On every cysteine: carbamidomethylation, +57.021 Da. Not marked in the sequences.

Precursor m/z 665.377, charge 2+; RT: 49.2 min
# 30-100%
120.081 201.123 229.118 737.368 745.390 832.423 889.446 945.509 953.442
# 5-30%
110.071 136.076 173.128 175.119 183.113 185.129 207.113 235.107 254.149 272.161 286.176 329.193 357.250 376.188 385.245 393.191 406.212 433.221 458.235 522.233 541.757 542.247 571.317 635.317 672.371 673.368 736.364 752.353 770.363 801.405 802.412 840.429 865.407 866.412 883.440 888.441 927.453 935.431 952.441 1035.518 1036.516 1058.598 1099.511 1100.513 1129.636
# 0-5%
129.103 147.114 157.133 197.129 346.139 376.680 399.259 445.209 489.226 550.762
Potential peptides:
1. VTALLSPELCVK (99%)
PTMs: only the fixed ones
Share of listed intensity explained: 33%
Bonds covered: 7 of 11
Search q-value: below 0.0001
Observed mass: 1328.739 Da
Stretches of unproven order: V1-T2, P7-L9, C10-V11
Matched peaks: 129.103: y1-H2O, 147.114: y1, 173.128: a2, 183.113: b2-H2O, 201.123: b2, 254.149: b3-H2O, 272.161: b3, 286.176: internal-TAL, 357.250: a4, 385.245: b4, 399.259: internal-TALL, 406.212: y3, 745.390: y6, 832.423: y7, 945.509: y8, 1058.598: y9, 1129.636: y10
Apparently also in the isolation window: DLFSETLEAM[Oxidation]R (2+, m/z 664.31): 175.119: y1, 229.118: b2, 376.188: b3, 393.191: y3, 522.233: y4, 635.317: y5, 736.364: y6, 865.407: y7, 935.431: b8, 952.441: y8, 1099.511: y9

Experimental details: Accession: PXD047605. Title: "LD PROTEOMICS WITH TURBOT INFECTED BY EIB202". Taxonomy: Scophthalmus maximus. The sample: material: liver lipid droplets; time: 48 hours post-injection; treatment: PBS injection (control). Digestion of the proteins employed trypsin. Fragment spectra were generated by HCD and measured on Q Exactive HF.